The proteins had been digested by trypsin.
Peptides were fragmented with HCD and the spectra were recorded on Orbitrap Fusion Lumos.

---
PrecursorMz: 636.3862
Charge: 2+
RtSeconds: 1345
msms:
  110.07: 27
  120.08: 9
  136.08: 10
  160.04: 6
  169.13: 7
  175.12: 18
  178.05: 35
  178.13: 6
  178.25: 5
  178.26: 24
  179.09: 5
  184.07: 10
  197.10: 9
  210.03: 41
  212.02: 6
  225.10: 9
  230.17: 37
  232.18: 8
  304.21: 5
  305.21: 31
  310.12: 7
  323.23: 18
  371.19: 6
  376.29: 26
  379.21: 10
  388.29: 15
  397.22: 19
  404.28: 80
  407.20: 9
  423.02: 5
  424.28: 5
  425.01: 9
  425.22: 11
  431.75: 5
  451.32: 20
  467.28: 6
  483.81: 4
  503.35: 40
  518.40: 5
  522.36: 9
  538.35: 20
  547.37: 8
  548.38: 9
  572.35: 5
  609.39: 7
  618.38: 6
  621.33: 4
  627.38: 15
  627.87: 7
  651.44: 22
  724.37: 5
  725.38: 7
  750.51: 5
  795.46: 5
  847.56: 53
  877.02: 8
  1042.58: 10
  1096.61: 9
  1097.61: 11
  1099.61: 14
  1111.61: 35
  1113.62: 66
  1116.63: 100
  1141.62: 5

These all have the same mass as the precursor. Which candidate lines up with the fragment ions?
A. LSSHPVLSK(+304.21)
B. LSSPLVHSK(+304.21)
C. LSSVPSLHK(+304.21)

LSSHPVLSK(+304.21), choice A. Ion types: b and y; matched: 8 for A, 2 for B and 1 for C.

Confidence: very high
Fragment ions: {"847.56": "y5", "305.21": "whole tag", "110.07": "Imm-H", "651.44": "y3", "451.32": "y1", "538.35": "y2", "397.22": "a4", "425.22": "b4", "407.20": "b4-H2O", "750.51": "y4", "424.28": "y5 2+", "621.33": "b6", "483.81": "y6-H2O 2+"}